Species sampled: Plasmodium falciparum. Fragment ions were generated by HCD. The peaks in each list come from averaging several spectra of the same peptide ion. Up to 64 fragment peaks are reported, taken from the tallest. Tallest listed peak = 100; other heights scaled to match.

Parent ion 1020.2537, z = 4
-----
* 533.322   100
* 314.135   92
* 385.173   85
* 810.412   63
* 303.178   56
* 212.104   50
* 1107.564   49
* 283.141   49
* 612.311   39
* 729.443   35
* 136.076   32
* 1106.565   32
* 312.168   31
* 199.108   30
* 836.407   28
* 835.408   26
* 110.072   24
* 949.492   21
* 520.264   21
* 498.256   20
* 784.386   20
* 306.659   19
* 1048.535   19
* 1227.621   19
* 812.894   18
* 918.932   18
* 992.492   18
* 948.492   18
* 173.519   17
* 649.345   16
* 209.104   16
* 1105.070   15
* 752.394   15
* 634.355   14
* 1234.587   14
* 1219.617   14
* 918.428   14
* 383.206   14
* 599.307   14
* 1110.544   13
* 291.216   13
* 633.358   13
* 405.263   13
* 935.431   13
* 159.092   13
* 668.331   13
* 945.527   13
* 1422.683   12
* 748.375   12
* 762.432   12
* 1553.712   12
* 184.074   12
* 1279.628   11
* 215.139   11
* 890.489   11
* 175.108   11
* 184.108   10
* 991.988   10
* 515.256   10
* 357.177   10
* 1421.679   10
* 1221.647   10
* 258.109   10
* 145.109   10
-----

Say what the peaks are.
303.178 (y2); 515.256 (y4); 612.311 (y5); 306.659 (y5^2+); 357.177 (y6^2+); 810.412 (y7); 1110.544 (y9); 991.988 (y15^2+); 1048.535 (y16^2+); 1105.070 (y17^2+); 1227.621 (y19^2+); 405.263 (b2); 533.322 (b3); 729.443 (b5); 945.527 (b7); 1234.587 (b9); 136.076 (imm(Y)); 159.092 (imm(W)); 145.109 (cleaved tag); 992.492 (y15^2+ iso1)

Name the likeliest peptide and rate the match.
[iTRAQ4plex]-FLQPVSEC[Carbamidomethyl]EYNINMLLEDIQK[iTRAQ4plex]DNWPTPPDQR, probability 99%

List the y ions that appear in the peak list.
y2, y4, y5, y6, y7, y9, y15, y16, y17 and y19.

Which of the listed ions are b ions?
b2, b3, b5, b7 and b9.

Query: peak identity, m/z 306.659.
The peak at m/z 306.659 is the ion y5^2+, which here means the last 5 residues (PPDQR), charge 2+.